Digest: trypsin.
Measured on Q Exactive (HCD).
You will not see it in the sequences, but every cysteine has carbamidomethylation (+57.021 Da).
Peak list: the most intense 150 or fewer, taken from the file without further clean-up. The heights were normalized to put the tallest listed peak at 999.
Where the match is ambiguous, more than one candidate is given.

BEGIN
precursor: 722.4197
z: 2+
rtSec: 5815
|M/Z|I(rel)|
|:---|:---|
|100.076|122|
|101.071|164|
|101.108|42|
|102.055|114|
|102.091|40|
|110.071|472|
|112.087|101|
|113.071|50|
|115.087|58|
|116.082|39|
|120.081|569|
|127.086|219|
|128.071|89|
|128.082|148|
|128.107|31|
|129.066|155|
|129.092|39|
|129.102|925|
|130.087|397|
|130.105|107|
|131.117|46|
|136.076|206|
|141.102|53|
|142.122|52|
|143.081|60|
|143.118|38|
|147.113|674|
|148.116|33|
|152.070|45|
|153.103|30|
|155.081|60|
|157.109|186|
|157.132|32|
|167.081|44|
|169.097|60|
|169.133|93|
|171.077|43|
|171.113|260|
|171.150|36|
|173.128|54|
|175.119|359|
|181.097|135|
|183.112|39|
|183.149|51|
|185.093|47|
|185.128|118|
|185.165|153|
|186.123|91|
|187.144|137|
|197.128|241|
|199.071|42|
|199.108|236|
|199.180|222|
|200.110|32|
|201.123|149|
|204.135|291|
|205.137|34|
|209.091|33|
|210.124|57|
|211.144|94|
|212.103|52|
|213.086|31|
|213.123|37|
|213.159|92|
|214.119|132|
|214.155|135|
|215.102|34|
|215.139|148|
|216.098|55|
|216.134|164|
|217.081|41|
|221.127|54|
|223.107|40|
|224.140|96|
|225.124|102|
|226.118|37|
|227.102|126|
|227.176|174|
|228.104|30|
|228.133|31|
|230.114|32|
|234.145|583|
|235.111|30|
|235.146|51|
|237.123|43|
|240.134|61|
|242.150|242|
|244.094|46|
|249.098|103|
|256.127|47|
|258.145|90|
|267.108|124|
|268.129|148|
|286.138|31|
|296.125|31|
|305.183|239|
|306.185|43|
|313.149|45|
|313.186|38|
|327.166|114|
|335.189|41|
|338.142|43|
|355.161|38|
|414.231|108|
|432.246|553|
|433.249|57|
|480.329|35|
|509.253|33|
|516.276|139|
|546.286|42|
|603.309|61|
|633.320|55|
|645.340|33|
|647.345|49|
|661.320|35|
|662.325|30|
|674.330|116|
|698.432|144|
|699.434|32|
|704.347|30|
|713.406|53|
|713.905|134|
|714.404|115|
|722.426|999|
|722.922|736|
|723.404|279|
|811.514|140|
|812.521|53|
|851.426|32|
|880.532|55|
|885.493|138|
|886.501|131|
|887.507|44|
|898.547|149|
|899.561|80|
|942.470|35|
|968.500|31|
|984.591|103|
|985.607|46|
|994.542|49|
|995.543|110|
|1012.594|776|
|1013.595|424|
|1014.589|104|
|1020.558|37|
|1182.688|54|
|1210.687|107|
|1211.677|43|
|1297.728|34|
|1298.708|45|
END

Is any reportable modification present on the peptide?
No, none to report.

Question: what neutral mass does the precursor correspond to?
The calculation (m/z − 1.00728) × 2 returns 1442.825 Da.

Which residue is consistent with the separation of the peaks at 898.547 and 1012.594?
The interval measures 114.047 and matches asparagine (N), residue mass 114.043.

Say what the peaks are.
imm(K) 101.11
imm(R-NH3) 112.09
imm(F) 120.08
y1-H2O 129.10
y1-NH3 130.09
y1-H2O isotope 130.11
y1 147.11
y1 isotope 148.12
y2-H2O 216.13
y2 234.15
y2 isotope 235.15
internal PTS-H2O 268.13
internal PTS 286.14
internal NPT 313.15
y3 335.19
y4-H2O 414.23
y4 432.25
y4 isotope 433.25
b4 480.33
y5 546.29
y6 633.32
b6 698.43
b6 isotope 699.43
p-H2O 2+ 713.41
p-NH3 2+ 713.91
p-NH3 2+ isotope 714.40
b7 811.51
b7 isotope 812.52
b8-H2O 880.53
b8 898.55
a9 984.59
b9 1012.59
b9 isotope 1013.60
a11 1182.69
b11 1210.69
b12 1297.73

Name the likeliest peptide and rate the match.
  RPIIFALSNPTSK, probability 0.99

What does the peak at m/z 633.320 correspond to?
m/z 633.320 corresponds to y6, i.e. the last 6 residues (SNPTSK), charge 1+.